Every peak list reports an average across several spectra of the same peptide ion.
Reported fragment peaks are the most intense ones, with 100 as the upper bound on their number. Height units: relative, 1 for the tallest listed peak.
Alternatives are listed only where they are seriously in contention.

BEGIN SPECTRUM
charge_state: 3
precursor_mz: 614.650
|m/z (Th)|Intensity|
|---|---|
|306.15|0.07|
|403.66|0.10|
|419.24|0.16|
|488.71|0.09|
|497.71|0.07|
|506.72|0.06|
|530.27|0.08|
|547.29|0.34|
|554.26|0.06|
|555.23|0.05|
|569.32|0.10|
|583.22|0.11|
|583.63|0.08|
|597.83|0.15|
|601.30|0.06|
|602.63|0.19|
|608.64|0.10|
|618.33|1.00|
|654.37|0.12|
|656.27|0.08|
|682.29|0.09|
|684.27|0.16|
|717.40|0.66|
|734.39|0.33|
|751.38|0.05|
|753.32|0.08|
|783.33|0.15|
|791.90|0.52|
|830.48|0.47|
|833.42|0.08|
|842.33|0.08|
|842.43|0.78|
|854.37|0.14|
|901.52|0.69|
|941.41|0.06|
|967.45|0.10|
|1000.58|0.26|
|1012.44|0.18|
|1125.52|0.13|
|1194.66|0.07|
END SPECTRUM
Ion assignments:
ion	m/z
y2 +MR	306.15
y3 +L	419.24
y4 +Q	547.29
y5 +A	618.33
y6 +V	717.40
y7 +L	830.48
y8 +A	901.52
y9 +V	1000.58
y10^2+ +H	569.32
y11 +G	1194.66
y11^2+	597.83
y12^2+ +L	654.37
y13^2+ +C(+57.02)	734.39
y14^2+ +D	791.90
y15^2+ +T	842.43
b8	842.33
b9 +V	941.41
b10 +A	1012.44
b10^2+	506.72
b11 +L	1125.52
y4-NH3	530.27
y5-NH3	601.30
y15-H2O^2+	833.42
b10-H2O^2+	497.71
b11-H2O^2+	554.26
parent-H2O^3+	608.64
Best candidate: GTTDC(+57.02)LGHVALVAQLMR (high, 99%)
PTMs: carbamidomethylation on C5
Calculated monoisotopic mass: 1840.9288 Da

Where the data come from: Sample organism: Zea mays. Acquired with CID fragmentation.